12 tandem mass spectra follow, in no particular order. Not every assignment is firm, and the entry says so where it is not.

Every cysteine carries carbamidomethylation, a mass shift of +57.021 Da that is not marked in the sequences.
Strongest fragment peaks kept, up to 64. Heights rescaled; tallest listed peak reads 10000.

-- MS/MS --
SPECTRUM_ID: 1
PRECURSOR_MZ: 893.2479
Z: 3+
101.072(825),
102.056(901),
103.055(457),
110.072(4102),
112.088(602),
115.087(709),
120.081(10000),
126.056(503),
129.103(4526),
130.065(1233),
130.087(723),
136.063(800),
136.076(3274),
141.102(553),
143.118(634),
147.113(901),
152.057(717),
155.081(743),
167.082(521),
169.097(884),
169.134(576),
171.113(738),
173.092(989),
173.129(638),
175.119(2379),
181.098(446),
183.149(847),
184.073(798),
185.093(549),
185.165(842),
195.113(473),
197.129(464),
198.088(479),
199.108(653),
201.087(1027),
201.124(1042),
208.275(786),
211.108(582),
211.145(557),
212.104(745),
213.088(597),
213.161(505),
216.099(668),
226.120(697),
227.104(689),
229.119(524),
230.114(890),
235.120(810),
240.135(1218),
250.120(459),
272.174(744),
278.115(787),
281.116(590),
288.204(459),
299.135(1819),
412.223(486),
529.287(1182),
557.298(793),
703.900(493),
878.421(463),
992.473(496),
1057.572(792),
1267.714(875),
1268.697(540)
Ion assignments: -
Top candidate: unidentified

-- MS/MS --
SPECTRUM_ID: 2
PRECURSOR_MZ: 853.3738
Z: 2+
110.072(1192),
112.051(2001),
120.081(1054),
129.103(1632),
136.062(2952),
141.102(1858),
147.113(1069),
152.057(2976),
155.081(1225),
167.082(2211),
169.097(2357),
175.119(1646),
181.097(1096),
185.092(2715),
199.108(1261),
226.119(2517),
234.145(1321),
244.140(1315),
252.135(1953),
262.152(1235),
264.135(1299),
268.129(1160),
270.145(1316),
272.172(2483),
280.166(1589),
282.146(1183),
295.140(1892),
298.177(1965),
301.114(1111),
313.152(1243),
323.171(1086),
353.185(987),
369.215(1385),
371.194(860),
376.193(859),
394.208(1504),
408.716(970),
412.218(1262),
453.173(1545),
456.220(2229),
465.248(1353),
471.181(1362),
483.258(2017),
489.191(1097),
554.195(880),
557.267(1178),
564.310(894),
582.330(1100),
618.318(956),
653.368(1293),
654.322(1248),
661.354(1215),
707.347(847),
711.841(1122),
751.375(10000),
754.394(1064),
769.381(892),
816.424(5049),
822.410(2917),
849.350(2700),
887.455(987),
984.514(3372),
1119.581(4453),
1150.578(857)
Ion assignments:
* 175.119 = y1 +R
* 554.195 = y4 +PDS[Phospho]
* 849.350 = y7 +PPT
* 489.191 = b6
* 244.140 = y2-H3PO4
* 456.220 = y4-H3PO4
* 557.267 = y5-H3PO4
* 654.322 = y6-H3PO4
* 751.375 = y7-H3PO4
* 822.410 = y8-H3PO4
* 1119.581 = y11-H3PO4
* 471.181 = b6-H2O
* 226.119 = int(GAP)
* 280.166 = int(PSI-H2O)
* 298.177 = int(PSI)
* 313.152 = int(GAPS)
* 369.215 = int(APSI)
Top candidate: DSTGGAPSIAPPTPDS[Phospho]R
ID confidence: strong
Other contenders: DSTGGAPSIAPPT[Phospho]PDSR (very weak)
The site of the modification is ambiguous.
Share of listed intensity explained: 35%; Protein match: Calcium-transporting ATPase (nca-2, Q1K6I5); Location: 1327-1343; Species: Neurospora crassa

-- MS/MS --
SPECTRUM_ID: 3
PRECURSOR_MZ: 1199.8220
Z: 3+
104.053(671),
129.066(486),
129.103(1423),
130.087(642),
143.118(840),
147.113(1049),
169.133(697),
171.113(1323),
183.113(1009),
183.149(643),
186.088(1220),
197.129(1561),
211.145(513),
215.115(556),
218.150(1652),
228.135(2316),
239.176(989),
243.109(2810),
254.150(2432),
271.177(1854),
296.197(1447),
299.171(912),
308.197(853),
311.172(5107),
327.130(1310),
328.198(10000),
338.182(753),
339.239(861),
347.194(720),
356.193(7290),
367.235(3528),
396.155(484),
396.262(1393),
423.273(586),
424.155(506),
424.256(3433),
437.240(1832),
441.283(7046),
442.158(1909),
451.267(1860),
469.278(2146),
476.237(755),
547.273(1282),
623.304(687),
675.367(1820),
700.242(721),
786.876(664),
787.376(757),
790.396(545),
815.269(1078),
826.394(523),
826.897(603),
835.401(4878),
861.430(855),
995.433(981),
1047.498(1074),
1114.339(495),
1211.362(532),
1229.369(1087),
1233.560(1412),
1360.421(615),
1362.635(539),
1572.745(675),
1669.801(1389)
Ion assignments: -
Top candidate: none found

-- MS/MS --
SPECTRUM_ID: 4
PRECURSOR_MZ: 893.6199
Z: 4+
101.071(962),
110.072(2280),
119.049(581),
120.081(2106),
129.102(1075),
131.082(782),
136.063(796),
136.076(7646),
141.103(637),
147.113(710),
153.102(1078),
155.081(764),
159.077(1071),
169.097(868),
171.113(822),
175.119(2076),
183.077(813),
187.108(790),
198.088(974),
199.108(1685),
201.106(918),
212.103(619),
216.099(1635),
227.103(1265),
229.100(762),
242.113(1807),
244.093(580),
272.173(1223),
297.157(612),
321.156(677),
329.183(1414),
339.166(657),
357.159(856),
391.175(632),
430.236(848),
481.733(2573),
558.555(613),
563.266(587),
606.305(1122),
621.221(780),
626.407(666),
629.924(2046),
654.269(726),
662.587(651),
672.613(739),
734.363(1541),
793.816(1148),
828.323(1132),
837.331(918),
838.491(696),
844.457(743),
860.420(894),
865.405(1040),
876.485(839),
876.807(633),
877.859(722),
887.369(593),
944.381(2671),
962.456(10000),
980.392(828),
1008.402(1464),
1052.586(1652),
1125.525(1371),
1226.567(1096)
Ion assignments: -
Top candidate: no peptide assigned

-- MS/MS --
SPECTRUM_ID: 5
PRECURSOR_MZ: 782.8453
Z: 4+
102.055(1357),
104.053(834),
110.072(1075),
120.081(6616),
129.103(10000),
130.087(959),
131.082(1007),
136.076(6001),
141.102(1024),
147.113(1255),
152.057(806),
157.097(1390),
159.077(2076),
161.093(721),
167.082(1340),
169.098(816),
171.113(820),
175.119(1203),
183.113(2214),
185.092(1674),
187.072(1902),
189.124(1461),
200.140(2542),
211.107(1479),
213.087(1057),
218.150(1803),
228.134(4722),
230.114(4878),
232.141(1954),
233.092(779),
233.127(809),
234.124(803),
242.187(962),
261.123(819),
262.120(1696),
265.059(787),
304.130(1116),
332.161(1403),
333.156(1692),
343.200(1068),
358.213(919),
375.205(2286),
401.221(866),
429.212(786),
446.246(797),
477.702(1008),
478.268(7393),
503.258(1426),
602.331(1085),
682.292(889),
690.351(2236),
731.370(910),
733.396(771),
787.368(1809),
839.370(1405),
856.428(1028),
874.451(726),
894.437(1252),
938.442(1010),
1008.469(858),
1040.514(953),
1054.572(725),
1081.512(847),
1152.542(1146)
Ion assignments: -
Top candidate: none found

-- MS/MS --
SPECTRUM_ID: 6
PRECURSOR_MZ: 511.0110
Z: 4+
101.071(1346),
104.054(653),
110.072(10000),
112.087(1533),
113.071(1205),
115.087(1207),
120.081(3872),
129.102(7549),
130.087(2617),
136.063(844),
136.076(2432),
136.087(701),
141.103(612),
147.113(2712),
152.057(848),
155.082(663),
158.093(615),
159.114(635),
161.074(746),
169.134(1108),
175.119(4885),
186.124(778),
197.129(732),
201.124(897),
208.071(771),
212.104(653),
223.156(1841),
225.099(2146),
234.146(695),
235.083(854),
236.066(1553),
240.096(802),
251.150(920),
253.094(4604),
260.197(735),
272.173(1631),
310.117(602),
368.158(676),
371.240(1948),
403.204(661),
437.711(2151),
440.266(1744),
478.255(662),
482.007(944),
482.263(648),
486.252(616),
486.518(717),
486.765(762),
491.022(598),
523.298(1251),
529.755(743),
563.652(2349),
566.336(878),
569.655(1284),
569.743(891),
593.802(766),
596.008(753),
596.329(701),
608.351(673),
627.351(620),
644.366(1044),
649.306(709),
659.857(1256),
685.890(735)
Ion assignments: -
Top candidate: no peptide assigned

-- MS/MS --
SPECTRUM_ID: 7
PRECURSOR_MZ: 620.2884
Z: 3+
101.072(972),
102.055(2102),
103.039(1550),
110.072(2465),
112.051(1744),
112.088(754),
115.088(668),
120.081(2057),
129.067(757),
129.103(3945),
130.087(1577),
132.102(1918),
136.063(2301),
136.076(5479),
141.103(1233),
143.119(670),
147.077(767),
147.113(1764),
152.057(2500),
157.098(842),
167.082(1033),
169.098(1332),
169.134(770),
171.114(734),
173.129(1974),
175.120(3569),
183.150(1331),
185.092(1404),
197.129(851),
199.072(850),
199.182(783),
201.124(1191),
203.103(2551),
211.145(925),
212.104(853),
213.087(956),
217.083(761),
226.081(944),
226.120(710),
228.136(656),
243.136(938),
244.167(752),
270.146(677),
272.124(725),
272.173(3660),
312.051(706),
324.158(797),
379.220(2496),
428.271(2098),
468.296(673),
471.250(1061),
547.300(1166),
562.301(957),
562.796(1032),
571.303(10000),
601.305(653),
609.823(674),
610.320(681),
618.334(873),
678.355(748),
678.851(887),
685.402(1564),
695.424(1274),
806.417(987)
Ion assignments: -
Top candidate: no peptide assigned

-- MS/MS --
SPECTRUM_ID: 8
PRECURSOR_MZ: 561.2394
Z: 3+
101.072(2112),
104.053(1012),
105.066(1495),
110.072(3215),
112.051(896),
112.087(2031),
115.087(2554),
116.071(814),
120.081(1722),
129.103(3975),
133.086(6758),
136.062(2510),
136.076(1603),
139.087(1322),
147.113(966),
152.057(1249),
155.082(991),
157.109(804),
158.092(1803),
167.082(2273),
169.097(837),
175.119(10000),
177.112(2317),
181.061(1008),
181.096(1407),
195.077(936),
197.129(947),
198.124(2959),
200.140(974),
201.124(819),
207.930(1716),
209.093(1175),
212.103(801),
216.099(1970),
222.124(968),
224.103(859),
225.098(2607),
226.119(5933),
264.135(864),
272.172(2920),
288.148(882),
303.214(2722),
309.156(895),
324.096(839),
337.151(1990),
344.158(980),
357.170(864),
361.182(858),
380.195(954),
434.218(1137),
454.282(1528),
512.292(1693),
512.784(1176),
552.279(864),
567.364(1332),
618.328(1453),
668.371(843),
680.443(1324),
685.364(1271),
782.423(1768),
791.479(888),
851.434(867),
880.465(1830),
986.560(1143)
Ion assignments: -
Top candidate: no confident match

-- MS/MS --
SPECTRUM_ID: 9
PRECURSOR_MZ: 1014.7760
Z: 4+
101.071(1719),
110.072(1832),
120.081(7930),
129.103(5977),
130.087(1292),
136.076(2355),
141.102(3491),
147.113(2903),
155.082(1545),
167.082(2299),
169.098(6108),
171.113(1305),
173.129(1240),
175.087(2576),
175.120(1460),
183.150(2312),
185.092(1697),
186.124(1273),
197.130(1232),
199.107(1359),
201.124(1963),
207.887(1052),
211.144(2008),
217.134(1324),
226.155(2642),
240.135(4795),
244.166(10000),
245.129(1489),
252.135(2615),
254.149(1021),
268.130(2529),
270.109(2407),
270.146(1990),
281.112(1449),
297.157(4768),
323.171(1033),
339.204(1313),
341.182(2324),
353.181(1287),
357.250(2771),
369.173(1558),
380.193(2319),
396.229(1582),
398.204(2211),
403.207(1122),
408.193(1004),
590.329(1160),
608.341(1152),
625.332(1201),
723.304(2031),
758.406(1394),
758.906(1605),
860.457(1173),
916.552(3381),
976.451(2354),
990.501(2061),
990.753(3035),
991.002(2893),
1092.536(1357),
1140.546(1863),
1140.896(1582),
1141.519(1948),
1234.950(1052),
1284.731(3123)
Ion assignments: -
Top candidate: none found

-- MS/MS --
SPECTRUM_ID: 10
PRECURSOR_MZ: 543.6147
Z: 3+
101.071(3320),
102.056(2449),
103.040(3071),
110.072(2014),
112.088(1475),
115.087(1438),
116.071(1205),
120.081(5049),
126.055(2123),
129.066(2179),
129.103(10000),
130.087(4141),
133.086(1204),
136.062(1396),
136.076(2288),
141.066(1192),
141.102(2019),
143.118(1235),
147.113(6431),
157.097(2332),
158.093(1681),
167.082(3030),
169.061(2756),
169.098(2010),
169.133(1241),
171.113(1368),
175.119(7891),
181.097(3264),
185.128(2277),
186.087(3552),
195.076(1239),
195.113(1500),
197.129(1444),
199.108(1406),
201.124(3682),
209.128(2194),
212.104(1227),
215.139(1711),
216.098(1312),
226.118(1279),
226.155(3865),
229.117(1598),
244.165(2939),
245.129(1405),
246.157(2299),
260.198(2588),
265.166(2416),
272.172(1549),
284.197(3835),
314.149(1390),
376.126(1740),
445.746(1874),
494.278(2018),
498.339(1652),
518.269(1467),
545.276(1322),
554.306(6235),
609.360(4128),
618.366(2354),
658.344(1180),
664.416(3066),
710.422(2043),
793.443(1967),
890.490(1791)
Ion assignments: -
Top candidate: no peptide assigned

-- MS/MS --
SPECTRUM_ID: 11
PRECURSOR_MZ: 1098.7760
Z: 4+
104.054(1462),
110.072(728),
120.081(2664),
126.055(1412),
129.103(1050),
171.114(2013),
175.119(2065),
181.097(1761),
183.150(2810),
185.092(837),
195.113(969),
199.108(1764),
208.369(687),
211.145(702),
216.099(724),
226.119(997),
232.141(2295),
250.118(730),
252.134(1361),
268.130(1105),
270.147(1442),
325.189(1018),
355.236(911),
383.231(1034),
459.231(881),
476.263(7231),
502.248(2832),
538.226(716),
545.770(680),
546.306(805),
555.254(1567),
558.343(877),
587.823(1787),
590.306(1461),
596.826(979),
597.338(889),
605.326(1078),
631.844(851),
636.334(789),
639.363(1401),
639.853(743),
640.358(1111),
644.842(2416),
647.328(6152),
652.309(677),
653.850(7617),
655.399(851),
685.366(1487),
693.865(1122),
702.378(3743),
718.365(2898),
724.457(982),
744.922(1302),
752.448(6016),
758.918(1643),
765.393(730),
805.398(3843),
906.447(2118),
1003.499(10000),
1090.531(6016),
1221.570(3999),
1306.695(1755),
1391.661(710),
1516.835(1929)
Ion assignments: -
Top candidate: no confident match

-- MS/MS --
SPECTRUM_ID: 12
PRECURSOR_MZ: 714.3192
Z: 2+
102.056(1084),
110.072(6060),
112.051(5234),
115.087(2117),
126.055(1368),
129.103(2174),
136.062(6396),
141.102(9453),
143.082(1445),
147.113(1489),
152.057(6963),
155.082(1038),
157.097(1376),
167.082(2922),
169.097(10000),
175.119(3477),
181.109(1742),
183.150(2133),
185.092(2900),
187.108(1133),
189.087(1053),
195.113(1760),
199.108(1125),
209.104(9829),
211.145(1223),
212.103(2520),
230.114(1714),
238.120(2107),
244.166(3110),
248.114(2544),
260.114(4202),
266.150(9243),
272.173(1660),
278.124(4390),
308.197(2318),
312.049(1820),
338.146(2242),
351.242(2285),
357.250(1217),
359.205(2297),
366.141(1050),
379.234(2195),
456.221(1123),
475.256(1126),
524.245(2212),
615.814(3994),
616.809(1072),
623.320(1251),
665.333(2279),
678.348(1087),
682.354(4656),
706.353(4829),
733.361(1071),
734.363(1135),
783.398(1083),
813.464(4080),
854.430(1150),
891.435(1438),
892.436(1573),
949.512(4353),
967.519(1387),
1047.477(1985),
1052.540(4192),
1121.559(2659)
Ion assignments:
* 175.119 = y1 +R
* 272.173 = y2 +P
* 359.205 = y3 +S
* 682.354 = y6 +PPE
* 783.398 = y7 +T
* 1052.540 = y10 +PTA
* 209.104 = b2 +HA
* 1121.559 = y11-H3PO4
* 278.124 = b3-H3PO4
* 181.109 = a2
* 665.333 = p-H3PO4++
* 102.056 = immonium E
* 110.072 = immonium H
Top candidate: HAS[Phospho]PTATPPESPR
ID confidence: very strong
Other contenders: none
Share of listed intensity explained: 25%; Protein match: WASP-like protein las17p (NCU07438, Q7SF15); Location: 162-174; Species: Neurospora crassa

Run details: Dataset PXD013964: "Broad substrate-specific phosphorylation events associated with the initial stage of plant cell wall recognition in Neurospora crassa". Sample from Neurospora crassa. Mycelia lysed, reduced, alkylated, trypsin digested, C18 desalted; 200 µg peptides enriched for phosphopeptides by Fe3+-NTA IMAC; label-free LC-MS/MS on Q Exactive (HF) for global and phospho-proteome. Digest: trypsin.